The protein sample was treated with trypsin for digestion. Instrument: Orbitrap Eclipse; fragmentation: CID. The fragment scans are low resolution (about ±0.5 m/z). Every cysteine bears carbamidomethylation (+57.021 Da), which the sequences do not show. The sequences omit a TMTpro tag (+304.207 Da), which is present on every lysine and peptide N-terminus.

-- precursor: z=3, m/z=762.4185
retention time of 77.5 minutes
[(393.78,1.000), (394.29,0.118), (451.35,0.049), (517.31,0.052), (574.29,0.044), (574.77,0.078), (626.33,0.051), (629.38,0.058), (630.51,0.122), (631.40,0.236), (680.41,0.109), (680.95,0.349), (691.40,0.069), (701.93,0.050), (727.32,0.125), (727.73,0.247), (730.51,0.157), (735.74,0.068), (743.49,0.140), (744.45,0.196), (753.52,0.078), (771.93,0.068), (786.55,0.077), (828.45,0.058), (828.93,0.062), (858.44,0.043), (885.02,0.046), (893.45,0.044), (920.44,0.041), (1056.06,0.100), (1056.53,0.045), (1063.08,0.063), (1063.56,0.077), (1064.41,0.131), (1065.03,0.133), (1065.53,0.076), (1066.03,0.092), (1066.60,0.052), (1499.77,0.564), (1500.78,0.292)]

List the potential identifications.
LRPDPGGLSTEDLIAGVDR
P(correct): 99%

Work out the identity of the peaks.
393.78 [b4^2+]; 517.31 [y5]; 574.29 [b2]; 630.51 [y6]; 701.93 [y14^2+]; 743.49 [y7]; 771.93 [b12^2+]; 786.55 [b4]; 828.45 [b13^2+]; 858.44 [y8]; 885.02 [b14^2+]; 920.44 [b15^2+]; 1056.06 [b18^2+]; 1499.77 [y15]; 1500.78 [y15 13C]

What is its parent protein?
TldD family protein, Actinobacterial subgroup (KY5_1721, A0A291Q4W2), residues 384 to 402.

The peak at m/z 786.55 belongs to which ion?
For m/z 786.55, the assignment is b4: the first 4 residues (LRPD), charge 1+.

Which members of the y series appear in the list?
y5, y6, y7, y8, y14 and y15.